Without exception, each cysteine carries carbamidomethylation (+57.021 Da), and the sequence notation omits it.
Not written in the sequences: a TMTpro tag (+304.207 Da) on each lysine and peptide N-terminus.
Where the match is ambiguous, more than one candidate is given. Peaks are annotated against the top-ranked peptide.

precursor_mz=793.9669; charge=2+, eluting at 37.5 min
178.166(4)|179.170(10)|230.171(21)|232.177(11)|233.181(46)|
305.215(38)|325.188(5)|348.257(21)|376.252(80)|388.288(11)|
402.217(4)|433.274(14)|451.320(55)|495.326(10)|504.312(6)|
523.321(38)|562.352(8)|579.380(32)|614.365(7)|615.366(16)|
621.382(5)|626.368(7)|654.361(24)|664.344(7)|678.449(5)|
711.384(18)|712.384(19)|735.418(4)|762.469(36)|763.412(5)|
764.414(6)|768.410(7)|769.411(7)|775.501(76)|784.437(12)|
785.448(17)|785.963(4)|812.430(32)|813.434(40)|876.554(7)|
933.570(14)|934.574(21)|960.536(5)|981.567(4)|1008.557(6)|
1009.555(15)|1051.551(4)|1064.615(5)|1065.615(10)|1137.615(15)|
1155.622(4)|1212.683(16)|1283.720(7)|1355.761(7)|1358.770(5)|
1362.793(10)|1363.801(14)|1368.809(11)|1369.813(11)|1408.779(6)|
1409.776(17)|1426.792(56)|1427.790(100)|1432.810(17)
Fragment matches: 305.215 = cleaved tag; 325.188 = int. PVQ; 348.257 = a1; 376.252 = b1; 451.320 = y1; 495.326 = a2; 523.321 = b2; 562.352 = y2-17; 579.380 = y2; 626.368 = a3; 654.361 = b3; 678.449 = y3; 711.384 = b4; 775.501 = y4; 784.437 = a5; 785.448 = precursor-17(2+); 812.430 = b5; 876.554 = y5; 933.570 = y6; 1008.557 = b7; 1064.615 = y7
First choice: AFMGTPVQK
Conf.: near certain
PTMs: only the fixed ones
Chemical formula: C60[13C]14H121N13[15N]4O18S
Calculated mass: 1585.9147 Da
Precursor error: +2.8 ppm
Species: Homo sapiens
Stretches of unproven order: none

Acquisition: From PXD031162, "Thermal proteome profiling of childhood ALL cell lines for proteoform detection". The specimen is from Homo sapiens. Conditions of this sample: material: cells; health: childhood B cell precursor acute lymphoblastic leukemia; extract: soluble protein after heat treatment; fraction: 56. Digestion enzyme: trypsin. Instrument used: Q Exactive HF. Fragmentation used: HCD.